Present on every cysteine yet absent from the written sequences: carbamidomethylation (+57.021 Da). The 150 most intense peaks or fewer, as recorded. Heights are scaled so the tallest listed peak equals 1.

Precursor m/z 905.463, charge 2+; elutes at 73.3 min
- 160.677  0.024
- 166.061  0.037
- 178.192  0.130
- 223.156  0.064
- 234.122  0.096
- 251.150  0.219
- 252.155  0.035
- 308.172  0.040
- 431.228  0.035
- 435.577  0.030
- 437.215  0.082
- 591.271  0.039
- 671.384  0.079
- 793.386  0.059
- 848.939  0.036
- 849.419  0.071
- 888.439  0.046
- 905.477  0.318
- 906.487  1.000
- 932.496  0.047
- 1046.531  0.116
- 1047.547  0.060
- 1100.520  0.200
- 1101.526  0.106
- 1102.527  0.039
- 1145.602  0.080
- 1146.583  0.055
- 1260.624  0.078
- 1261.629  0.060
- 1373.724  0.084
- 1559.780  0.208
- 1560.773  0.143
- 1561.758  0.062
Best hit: LHGELDVNFNPQLASR
How sure: near certain, 99%
Chemical formula: C79H124N24O25; Theoretical neutral mass: 1808.9169 Da; Share of listed intensity explained: 35%; Bond coverage: 8 of 15; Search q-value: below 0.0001; Order not fixed by the main ion series: L1-H2, F9-N10, P11-R16
Fragment annotation:
mz,ion
251.150,b2
1559.780,y14
1560.773,y14 M+1
1046.531,y9
1373.724,y12
437.215,b4
1145.602,y10
671.384,y6
1260.624,y11
223.156,a2
1261.629,y11 M+1
932.496,y8
308.172,b3
252.155,b2 M+1

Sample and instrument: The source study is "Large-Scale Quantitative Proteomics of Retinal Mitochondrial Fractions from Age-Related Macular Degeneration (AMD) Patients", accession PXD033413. Species of origin: Homo sapiens. Sample conditions: material: retinal pigment epithelium, organelle-enriched fraction; clinical group: early AMD (Minnesota Grading System stage 2). The enzyme used for digestion was trypsin. Acquired on Orbitrap Fusion Lumos.